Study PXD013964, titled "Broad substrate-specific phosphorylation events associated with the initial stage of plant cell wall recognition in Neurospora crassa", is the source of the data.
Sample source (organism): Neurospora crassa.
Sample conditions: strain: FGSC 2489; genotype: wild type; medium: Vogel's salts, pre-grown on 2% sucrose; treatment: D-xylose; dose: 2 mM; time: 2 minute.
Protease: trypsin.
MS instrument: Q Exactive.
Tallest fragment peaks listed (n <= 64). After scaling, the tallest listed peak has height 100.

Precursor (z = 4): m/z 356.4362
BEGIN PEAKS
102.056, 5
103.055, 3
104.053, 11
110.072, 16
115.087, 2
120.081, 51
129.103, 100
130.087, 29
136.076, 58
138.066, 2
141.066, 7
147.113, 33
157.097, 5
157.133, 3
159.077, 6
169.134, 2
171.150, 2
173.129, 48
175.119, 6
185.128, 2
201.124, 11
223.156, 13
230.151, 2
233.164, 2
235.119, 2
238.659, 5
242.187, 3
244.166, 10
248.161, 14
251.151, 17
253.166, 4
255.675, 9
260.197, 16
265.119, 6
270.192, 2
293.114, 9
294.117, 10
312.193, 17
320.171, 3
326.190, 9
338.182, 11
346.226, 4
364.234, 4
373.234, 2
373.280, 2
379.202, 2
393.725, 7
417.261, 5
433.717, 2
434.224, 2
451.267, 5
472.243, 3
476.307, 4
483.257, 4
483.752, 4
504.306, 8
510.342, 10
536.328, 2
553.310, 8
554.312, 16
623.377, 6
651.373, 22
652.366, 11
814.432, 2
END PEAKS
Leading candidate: FLRPHYETMTK (prob. 0.99)
PTMs: none
Calculated mass: 1421.7126 Da
Cleavages seen: 7 of 10
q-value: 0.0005
Protein match: 26S proteasome regulatory subunit rpn-1 (rpn-1, Q7S8R8)
Location: 101-111
Measured neutral mass: 1421.716 Da
Order taken from the database: F1-R3, P4-H5
Fragment annotation:
- 102.056: E immonium
- 104.053: M immonium
- 110.072: H immonium
- 120.081: F immonium
- 129.103: y1-H2O
- 130.087: y1-NH3
- 136.076: Y immonium
- 147.113: y1
- 230.151: y2-H2O
- 233.164: a2
- 248.161: y2
- 326.190: b5^2
- 379.202: y3
- 417.261: b3
- 472.243: b7^2
- 504.306: internal-LRPH
- 623.377: a5
- 651.373: b5
- 814.432: b6